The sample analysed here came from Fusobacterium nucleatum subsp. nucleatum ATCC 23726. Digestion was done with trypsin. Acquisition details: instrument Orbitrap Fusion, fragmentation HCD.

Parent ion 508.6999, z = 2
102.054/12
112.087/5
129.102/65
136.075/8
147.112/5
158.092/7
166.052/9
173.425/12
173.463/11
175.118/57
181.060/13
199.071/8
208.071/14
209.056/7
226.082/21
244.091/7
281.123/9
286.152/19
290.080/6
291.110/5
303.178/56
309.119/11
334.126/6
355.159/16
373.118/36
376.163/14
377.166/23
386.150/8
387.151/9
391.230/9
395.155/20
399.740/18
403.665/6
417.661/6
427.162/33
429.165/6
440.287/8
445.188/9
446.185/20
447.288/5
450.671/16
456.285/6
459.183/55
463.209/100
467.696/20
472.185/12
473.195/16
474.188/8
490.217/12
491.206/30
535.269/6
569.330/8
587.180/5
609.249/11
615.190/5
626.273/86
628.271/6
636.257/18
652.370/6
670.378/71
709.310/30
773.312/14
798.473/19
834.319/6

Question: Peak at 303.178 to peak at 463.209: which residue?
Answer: The spacing of 160.031 matches cysteine (C) with carbamidomethylation, whose residue mass is 160.031.

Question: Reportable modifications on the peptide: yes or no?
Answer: Yes, it has oxidation on M3 and carbamidomethylation on C5.

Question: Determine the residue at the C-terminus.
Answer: It is arginine (R).

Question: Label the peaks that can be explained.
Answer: 175.118 -> y1 +R; 303.178 -> y2 +Q; 463.209 -> y3 +C[Carbamidomethyl]; 626.273 -> y4 +Y; 773.312 -> y5 +M[Oxidation]; 387.151 -> y5^2; 244.091 -> b2 +EN; 158.092 -> y1-NH3; 286.152 -> y2-NH3; 446.185 -> y3-NH3; 609.249 -> y4-NH3; 709.310 -> y5-CH4SO; 355.159 -> y5-CH4SO^2; 226.082 -> b2-H2O; 373.118 -> b3-H2O; 102.054 -> a1; 112.087 -> imm R-NH3; 136.075 -> imm Y

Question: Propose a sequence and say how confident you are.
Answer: ENM[Oxidation]YC[Carbamidomethyl]QR
P(correct): 99%

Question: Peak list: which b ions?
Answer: b2.